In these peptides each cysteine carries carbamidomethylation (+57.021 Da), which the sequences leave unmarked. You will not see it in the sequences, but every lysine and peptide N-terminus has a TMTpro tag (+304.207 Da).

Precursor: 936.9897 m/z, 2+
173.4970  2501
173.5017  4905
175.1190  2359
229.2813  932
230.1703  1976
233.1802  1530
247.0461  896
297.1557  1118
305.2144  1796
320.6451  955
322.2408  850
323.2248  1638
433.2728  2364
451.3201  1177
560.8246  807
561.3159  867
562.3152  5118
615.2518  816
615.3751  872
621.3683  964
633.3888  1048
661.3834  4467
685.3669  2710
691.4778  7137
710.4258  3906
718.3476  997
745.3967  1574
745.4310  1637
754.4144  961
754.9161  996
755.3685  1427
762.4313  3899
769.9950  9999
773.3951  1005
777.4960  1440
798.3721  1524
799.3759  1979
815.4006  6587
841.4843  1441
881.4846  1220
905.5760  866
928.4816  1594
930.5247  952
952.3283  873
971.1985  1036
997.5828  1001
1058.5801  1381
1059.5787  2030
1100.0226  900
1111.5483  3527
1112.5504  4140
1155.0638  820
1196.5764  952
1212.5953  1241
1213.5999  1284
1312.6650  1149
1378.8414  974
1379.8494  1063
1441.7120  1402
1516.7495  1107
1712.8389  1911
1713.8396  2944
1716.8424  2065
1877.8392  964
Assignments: {"y(1)": 175.1190, "internal PAQ": 297.1557, "tag ion": 305.2144, "b(1)": 433.2728, "b(2)": 562.3152, "a(3)": 633.3888, "b(3)": 661.3834, "y(7)": 718.3476, "b(4)": 762.4313, "y(8)-NH3": 798.3721, "y(8)": 815.4006, "parent-NH3++": 928.4816, "b(6)": 930.5247, "b(7)": 1058.5801, "y(11)": 1111.5483, "y(11) isotope": 1112.5504, "y(12)": 1212.5953, "y(12) isotope": 1213.5999}
Proposed peptide: QEVTPAQPPGSSSQR
Confidence: confident, 99%
Mods: only the fixed ones
Molecular formula: C72[13C]7H130N22[15N]2O28
Precursor error: -0.7 ppm
Protein match: RCG34418, isoform CRA_a (Ccdc137, A6HLD2)
Protein positions: 269-283

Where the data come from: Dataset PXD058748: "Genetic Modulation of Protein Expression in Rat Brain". Sample origin: Rattus norvegicus. Experimental condition: material: whole brain. The proteins were cleaved with trypsin. Mass spectrometer: Orbitrap Fusion. Fragmentation method: HCD.